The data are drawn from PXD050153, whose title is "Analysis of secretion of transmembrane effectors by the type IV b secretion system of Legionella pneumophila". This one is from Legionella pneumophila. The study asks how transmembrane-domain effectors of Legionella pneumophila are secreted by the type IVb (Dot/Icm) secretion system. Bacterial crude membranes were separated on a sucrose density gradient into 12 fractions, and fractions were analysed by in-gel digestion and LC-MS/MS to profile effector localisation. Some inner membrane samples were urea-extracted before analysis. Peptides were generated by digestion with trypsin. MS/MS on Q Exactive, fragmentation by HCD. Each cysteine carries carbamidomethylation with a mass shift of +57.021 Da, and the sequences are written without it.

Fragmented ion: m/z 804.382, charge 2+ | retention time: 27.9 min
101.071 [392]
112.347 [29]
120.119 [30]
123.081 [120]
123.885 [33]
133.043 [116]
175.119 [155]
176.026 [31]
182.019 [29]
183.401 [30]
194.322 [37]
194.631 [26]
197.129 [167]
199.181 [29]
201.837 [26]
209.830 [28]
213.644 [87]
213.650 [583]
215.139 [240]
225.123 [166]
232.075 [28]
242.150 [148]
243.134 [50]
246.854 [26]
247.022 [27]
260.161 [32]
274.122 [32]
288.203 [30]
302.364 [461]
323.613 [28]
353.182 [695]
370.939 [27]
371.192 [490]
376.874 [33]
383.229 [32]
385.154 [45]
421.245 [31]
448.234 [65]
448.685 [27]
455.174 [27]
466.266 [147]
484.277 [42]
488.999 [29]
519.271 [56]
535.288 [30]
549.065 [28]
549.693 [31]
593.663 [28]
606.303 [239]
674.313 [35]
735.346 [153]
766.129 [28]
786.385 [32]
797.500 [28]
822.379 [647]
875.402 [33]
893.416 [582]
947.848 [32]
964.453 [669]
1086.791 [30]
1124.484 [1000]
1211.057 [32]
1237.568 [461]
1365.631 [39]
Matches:
1) ELQLCAASESACIR | 99%
Modifications: only the fixed ones; Intensity explained: 74%; Backbone bonds with an ion: 12 of 13; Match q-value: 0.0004; Residues whose order the peaks leave open: E1-L2
Peak annotations: y1+ at 175.119, y2+ at 288.203, y3+ at 448.234, y4+ at 519.271, y5+ at 606.303, y6+ at 735.346, y7+ at 822.379, y8+ at 893.416, y9+ at 964.453, y10+ at 1124.484, y11+ at 1237.568, y12+ at 1365.631, b2+ at 243.134, b3+ at 371.192, b4+ at 484.277, b7+ at 786.385, y8-H2O+ at 875.402, y12-H2O++ at 674.313, b2-H2O+ at 225.123, b3-H2O+ at 353.182, b4-H2O+ at 466.266, a2+ at 215.139, internal CA at 232.075, internal LQ at 242.150, internal LC at 274.122, immonium Q at 101.071, immonium C(cam) at 133.043